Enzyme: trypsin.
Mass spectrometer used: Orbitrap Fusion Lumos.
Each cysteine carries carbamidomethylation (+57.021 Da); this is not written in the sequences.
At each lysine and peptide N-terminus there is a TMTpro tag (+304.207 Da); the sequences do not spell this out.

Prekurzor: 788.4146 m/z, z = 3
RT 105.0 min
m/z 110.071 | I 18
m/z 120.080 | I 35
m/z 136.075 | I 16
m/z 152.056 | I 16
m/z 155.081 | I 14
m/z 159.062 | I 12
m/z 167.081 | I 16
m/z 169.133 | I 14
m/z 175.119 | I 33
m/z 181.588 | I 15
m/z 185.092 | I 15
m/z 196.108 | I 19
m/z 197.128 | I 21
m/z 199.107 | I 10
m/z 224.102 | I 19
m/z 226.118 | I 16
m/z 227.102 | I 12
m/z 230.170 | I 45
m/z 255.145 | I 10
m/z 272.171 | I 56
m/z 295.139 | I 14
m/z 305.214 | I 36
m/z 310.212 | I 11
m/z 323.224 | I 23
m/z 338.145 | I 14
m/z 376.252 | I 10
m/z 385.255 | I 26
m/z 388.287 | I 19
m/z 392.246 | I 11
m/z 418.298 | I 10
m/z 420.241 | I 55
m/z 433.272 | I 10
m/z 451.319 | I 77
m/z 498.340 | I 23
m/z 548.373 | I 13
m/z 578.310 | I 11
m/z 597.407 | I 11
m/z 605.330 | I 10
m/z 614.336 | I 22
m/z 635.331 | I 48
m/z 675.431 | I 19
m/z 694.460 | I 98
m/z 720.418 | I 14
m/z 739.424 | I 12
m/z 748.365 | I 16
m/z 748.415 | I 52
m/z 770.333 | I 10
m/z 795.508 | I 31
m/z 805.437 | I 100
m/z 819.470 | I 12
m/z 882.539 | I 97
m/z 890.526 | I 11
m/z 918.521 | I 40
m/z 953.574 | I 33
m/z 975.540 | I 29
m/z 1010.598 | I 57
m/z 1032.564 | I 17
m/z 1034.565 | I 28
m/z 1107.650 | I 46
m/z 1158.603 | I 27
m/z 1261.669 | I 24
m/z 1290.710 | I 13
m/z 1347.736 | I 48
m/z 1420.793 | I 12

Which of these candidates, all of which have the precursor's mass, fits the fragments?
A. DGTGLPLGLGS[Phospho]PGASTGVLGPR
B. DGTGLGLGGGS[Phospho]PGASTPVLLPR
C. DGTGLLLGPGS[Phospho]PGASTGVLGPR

B
The matched b and y ions number 6 for A, 19 for B and 6 for C.

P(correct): 99%
Labelled peaks:
175.12: y1
272.17: y2
385.26: y3
498.34: y4
597.41: y5
694.46: y6
795.51: y7
882.54: y8
953.57: y9
1010.60: y10
1107.65: y11
420.24: b1
578.31: b3
635.33: b4
748.42: b5
805.44: b6
918.52: b7
975.54: b8
1032.56: b9
255.15: y2-NH3
1290.71: y14-H3PO4
1347.74: y15-H3PO4
1158.60: b11-H3PO4
392.25: a1
720.42: a5
890.53: a7
155.08: int(PG)
169.13: int(PV-CO)
197.13: int(PV)
199.11: int(TP)
226.12: int(PGA)
310.21: int(PVL)
305.21: tag ion